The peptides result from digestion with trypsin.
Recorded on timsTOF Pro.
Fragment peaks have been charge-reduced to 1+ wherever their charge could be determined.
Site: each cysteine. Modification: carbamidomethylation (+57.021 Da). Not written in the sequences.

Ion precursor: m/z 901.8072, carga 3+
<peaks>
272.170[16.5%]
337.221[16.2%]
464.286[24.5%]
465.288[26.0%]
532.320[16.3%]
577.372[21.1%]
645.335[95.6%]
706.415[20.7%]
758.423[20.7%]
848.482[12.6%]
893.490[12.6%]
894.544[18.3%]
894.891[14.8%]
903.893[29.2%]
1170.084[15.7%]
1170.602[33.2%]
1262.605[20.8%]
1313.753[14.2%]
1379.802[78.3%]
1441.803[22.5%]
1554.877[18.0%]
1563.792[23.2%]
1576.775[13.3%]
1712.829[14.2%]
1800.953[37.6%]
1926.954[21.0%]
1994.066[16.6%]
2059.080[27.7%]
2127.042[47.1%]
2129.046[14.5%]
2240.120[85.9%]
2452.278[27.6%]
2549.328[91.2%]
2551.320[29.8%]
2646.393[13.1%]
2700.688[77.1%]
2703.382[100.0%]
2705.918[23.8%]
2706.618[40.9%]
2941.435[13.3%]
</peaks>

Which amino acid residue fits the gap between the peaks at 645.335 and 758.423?
The separation is 113.088, consistent with leucine or isoleucine (L/I) at residue mass 113.084.

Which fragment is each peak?
y2	272.170
y5	645.335
y6	758.423
y10	1262.605
y14	1712.829
y16	1926.954
y18	2127.042
y19	2240.120
y20 2+	1170.084
y21	2452.278
y22	2549.328
y23	2646.393
b5	464.286
b6	577.372
b7	706.415
b14	1441.803
b15	1554.877
b19	2059.080

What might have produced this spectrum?
GPPIVLEATLHLAEIEDM(ox)LPFEPR, almost certain, 99%

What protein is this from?
Inactive tyrosine-protein kinase 7 (Ptk7, Q8BKG3), residues 300 to 323.